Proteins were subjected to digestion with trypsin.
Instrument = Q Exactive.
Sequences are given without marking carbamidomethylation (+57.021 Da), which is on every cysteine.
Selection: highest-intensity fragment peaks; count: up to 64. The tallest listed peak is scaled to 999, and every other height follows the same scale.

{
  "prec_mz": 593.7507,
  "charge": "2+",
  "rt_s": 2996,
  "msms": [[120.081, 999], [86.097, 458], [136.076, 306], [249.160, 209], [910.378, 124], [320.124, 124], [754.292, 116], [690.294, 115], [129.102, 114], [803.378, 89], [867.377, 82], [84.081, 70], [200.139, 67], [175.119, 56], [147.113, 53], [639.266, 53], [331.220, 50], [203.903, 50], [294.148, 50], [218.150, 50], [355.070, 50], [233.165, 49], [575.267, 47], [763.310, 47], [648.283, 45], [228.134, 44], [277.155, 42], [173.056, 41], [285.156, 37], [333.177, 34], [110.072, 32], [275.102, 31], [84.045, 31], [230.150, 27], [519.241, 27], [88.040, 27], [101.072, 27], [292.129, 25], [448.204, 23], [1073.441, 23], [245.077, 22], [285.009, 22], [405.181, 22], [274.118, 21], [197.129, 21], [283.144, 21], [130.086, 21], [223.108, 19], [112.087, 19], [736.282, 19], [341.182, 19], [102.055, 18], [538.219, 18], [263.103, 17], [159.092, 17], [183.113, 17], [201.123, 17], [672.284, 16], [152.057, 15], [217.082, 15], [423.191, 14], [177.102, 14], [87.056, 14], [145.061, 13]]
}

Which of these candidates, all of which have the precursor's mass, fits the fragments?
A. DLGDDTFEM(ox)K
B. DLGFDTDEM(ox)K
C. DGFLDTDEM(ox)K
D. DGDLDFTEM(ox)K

C: DGFLDTDEM(ox)K.

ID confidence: 99%
Peaks accounted for: 147.113 = y1, 294.148 = y2, 423.191 = y3, 538.219 = y4, 639.266 = y5, 754.292 = y6, 867.377 = y7, 173.056 = b2, 320.124 = b3, 129.102 = y1-H2O, 130.086 = y1-NH3, 230.150 = y2-CH4SO, 405.181 = y3-H2O, 575.267 = y5-CH4SO, 690.294 = y6-CH4SO, 736.282 = y6-H2O, 803.378 = y7-CH4SO, 88.040 = a1, 145.061 = a2, 292.129 = a3, 217.082 = int. DT, 245.077 = int. DE, 84.045 = imm(E-H2O), 84.081 = imm(K-NH3), 86.097 = imm(L/I), 102.055 = imm(E), 120.081 = imm(F)